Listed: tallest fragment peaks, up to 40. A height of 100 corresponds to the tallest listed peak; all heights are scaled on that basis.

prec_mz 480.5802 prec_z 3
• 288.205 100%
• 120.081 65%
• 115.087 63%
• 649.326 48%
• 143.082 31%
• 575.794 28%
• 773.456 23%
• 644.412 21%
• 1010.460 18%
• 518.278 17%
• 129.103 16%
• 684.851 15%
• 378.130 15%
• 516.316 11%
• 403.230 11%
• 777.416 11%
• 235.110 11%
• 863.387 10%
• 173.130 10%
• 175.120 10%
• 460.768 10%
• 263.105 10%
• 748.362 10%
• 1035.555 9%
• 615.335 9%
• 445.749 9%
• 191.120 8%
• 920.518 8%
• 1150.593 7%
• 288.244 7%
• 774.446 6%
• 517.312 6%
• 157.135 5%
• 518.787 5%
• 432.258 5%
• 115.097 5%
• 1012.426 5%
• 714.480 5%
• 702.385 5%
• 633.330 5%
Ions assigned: y1 +R = 175.120 | y2 +I = 288.205 | y3 +D = 403.230 | y4 +L = 516.316 | y5 +K = 644.412 | y6 +E = 773.456 | y7 +F = 920.518 | y7++ = 460.768 | y8 +D = 1035.555 | y8++ = 518.278 | y9 +D = 1150.593 | y9++ = 575.794 | y10++ +F = 649.326 | y11++ +A = 684.851 | b2 +AA = 143.082 | a2 = 115.087 | internal-FD-CO = 235.110 | internal-FD = 263.105 | internal-FDD = 378.130 | F immonium = 120.081
What it could be:
  AAFDDFEKLDIR (very high, 99%)
Molecular formula: C65H98N16O21
Calculated monoisotopic mass: 1438.7092 Da
Precursor error: +6.6 ppm
Intensity explained: 76%
Cleavages seen: 11 of 11
Protein: Export-related chaperone protein CsaA (DEACI_0857, A0A8S0Y214)
Protein's organism: Acididesulfobacillus acetoxydans
Stretches of unproven order: none

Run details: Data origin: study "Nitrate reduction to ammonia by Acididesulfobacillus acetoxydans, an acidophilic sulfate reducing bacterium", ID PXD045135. Sample source (organism): Acididesulfobacillus acetoxydans. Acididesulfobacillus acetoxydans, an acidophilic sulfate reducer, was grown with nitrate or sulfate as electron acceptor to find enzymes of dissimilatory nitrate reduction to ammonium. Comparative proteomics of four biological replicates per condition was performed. The protein sample was treated with trypsin for digestion. Peptides were fragmented with HCD and the spectra were recorded on Orbitrap Exploris 480.